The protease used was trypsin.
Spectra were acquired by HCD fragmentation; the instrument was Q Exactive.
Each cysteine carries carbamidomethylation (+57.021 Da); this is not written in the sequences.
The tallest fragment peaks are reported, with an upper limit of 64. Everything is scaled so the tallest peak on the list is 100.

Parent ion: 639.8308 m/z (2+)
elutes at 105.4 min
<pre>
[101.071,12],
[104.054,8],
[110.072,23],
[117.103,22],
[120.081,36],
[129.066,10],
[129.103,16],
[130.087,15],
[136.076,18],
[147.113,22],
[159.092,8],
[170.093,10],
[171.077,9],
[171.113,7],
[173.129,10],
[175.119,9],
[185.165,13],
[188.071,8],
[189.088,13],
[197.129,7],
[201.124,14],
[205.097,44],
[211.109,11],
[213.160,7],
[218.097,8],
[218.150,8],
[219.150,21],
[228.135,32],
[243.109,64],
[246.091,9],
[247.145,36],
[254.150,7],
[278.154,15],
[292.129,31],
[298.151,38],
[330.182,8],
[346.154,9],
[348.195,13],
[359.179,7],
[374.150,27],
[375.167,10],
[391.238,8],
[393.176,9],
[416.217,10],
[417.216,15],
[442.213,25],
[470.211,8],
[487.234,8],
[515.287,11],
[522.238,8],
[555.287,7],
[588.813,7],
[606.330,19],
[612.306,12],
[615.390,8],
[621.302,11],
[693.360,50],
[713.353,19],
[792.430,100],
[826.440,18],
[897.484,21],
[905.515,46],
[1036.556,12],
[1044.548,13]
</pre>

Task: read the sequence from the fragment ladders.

The precursor m/z of 639.8308 at charge 2+ translates to a neutral mass of 1277.647 Da.

y series | from C-terminus | start H2O + H+ (19.018):
y1 147.113: +128.095 = K
y2 278.154: +131.041 = M
y3 391.238: +113.084 = L/I
y(n) 606.330: +215.092 = a gap that fits N + T, or Q + S (order open)
y(n) 693.360: +87.030 = S
y(n) 792.430: +99.070 = V
y(n) 905.515: +113.085 = L/I
y(n) 1036.556: +131.041 = M
What is left from the last y ion to MH+: 242.10 = a gap that fits N + Q (order open)

Reading from the N-terminal end, the b series starts at a proton (1.007):
b(n) 129.066: +128.059 = a gap that fits Q, or A + G (order open)
b(n) 243.109: +114.043 = N
b(n) 374.150: +131.041 = M
b(n) 487.234: +113.084 = L/I

These steps get as far as [128.059 Da]NMLVS[215.092 Da]LMK, leaving the gaps open. L stands for leucine or isoleucine, which have the same mass.

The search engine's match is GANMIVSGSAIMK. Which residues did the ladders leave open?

GA accounts for the 128.059 gap (calc. 128.059).
GSA accounts for the 215.092 gap (calc. 215.091).
The whole peptide comes to 1277.647 Da, against 1277.647 measured.

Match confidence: 99%
Fragment annotation: 792.430 -> y8, 243.109 -> b3, 693.360 -> y7, 905.515 -> y9, 374.150 -> b4, 147.113 -> y1, 606.330 -> y6, 129.103 -> y1-H2O, 278.154 -> y2, 130.087 -> y1-NH3, 101.071 -> a2, 1036.556 -> y10, 129.066 -> b2, 346.154 -> a4, 487.234 -> b5, 104.054 -> immonium M, 470.211 -> b5-NH3, 391.238 -> y3